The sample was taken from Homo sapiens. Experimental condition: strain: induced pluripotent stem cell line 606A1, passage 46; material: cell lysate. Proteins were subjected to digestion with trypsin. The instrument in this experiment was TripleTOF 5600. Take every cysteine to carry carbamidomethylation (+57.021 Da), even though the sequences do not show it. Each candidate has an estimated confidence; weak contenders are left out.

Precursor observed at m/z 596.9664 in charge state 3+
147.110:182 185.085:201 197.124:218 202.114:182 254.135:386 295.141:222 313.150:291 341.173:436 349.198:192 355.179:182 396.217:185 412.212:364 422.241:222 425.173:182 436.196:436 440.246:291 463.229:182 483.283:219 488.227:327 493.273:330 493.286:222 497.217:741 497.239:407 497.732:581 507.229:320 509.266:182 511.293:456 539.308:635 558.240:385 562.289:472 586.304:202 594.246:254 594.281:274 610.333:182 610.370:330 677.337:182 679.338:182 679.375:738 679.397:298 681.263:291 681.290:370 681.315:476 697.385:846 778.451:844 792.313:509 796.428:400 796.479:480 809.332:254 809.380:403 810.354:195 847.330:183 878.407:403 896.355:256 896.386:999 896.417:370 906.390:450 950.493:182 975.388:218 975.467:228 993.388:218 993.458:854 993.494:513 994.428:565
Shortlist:
  APVGSVVSVPSQSSASSDK, probability 0.99
Modifications: none
Calculated mass: 1787.8901 Da
Precursor error: -7.1 ppm
Intensity explained: 35%
Bonds covered: 10 of 18
Protein: Arf-GAP domain and FG repeat-containing protein 1 (AGFG1, P52594)
Taxon: Homo sapiens
Peak labels: 147.110 = y1, 295.141 = internal PSQ-H2O, 313.150 = internal PSQ, 412.212 = b5, 436.196 = y4, 488.227 = y10-H2O(2+), 493.273 = b6-H2O, 511.293 = b6, 594.281 = y6, 679.375 = b8-H2O, 681.315 = y7, 697.385 = b8, 778.451 = b9-H2O, 809.380 = y8, 896.386 = y9, 993.458 = y10